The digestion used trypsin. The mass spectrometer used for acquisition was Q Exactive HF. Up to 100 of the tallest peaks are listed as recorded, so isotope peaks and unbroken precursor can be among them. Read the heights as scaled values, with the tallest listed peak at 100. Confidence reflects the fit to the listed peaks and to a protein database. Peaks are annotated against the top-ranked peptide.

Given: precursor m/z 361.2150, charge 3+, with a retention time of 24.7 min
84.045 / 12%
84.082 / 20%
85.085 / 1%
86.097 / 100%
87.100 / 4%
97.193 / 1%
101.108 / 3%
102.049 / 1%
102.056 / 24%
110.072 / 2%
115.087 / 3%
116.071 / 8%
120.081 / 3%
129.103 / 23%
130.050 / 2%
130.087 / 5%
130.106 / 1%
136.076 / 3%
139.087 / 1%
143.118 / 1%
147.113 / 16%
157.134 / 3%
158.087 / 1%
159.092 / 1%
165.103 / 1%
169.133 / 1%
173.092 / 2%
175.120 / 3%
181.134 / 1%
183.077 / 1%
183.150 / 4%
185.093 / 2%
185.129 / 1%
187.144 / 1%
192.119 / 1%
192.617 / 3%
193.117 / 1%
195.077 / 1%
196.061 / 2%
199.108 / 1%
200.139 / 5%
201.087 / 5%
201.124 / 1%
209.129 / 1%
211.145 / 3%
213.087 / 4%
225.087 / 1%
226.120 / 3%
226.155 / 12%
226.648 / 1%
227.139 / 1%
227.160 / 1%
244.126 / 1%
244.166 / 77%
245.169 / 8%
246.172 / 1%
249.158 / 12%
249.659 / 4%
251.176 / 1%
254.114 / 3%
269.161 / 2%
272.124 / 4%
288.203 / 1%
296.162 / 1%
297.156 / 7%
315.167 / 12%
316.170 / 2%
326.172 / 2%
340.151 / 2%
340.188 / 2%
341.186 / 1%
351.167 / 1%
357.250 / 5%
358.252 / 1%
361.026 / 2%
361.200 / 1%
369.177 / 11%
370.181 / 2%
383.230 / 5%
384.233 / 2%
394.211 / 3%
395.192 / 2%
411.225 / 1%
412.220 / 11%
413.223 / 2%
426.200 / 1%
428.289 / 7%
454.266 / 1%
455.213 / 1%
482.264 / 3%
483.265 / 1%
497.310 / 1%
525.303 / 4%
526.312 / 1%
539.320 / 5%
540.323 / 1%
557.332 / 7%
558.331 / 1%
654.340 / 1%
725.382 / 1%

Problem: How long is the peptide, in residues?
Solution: Peptide length = 10 residues.

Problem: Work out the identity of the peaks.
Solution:
mz,ion
86.097,imm(L/I)
244.166,y2
102.056,imm(E)
129.103,y1-18
84.082,imm(K-17)
147.113,y1
226.155,y2-18
315.167,b3
84.045,imm(E-18)
412.220,b4
245.169,y2 isotope
297.156,b3-18
428.289,y4
557.332,y5
130.087,y1-17
201.087,internal EA
539.320,y5-18
357.250,y3
200.139,b2
87.100,imm(L/I) isotope
213.087,internal DP
183.150,internal PL-28
525.303,b5
157.134,internal AL-28
101.108,imm(K)
394.211,b4-18
211.145,internal PL
185.093,internal DP-28
395.192,b4-17
413.223,b4 isotope
316.170,b3 isotope
340.188,internal PLE
326.172,internal DPL
173.092,internal EA-28
183.077,internal EA-18
185.129,internal AL
558.331,y5 isotope
497.310,a5
358.252,y3 isotope
341.186,internal KDP
227.160,y2-18 isotope
725.382,b7
227.139,y2-17
411.225,b8-17^2
455.213,internal DPLE
540.323,y5-18 isotope
158.087,b3^2
654.340,b6
130.106,y1-18 isotope
246.172,y2 2nd isotope
85.085,imm(K-17) isotope
526.312,b5 isotope
454.266,internal KDPL

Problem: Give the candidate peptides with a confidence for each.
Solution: AKDPLEALPK
Conf.: 0.99

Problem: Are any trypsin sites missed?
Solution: 1 missed: after K2.

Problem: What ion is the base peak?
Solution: m/z 86.097, ion imm(L/I), the immonium ion of leucine or isoleucine.